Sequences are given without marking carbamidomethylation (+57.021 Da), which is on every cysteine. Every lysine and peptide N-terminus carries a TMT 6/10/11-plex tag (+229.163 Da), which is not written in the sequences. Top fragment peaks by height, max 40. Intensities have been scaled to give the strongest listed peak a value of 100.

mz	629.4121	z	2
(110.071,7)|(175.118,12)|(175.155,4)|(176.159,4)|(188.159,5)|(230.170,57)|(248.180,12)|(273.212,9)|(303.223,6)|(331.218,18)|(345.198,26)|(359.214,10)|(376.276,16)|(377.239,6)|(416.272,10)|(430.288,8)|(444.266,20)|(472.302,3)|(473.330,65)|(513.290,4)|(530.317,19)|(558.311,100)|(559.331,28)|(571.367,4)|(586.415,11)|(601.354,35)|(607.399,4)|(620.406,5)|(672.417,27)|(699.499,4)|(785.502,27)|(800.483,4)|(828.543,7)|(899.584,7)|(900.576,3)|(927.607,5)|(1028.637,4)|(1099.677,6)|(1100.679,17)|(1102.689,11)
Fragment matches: y2 473.330, cleaved tag 230.170, b3 559.331, b5 785.502, b4 672.417, b1 331.218, y1 376.276, y3 586.415, b2 430.288, y5 828.543, a1 303.223, p-H2O^2 620.406, y6 927.607, y4 699.499
Best candidate: TVELLPK [99%]
PTMs: only the fixed ones | Chemical formula: C53[13C]8H106N10[15N]2O15 | Calculated monoisotopic mass: 1256.8110 Da | Matched intensity: 45% | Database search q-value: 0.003 | Measured neutral mass: 1256.810 Da | Residues the ladder does not order: none

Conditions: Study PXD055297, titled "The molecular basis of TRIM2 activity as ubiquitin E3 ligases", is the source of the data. Organisms in this study: Homo sapiens and Mus musculus. Digestion enzyme: trypsin. The data were collected using HCD fragmentation.